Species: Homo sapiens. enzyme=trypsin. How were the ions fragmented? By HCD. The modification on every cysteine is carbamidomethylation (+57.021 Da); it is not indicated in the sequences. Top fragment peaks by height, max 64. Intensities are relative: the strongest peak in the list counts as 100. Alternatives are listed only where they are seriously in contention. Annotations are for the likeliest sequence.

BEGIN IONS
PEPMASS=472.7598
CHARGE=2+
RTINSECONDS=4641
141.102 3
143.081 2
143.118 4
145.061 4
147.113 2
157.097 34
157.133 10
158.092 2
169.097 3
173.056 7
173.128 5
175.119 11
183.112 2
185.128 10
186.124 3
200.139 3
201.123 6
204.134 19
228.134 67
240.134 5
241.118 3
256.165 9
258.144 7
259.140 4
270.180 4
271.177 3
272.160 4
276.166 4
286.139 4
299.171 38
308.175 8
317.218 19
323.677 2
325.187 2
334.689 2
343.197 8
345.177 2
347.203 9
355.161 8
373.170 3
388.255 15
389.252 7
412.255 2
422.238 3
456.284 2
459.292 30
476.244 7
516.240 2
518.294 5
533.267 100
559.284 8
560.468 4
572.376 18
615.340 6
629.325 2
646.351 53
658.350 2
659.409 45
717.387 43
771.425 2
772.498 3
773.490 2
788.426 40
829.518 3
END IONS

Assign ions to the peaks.
y1: 175.119
y2: 276.166
y3: 347.203
y4: 476.244
y5: 533.267
y6: 646.351
y6(2+): 323.677
y7: 717.387
y8: 788.426
b1: 157.097
b2: 228.134
b3: 299.171
b4: 412.255
y1-17: 158.092
y2-17: 259.140
y5-17: 516.240
y6-17: 629.325
a2: 200.139
a3: 271.177
int(AA): 143.081
int(AI-28): 157.133
int(AI): 185.128
int(AAI): 256.165

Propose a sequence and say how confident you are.
(+43.01)-LAAIGEATR
Probability correct: 0.99

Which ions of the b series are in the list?
b1, b2, b3 and b4.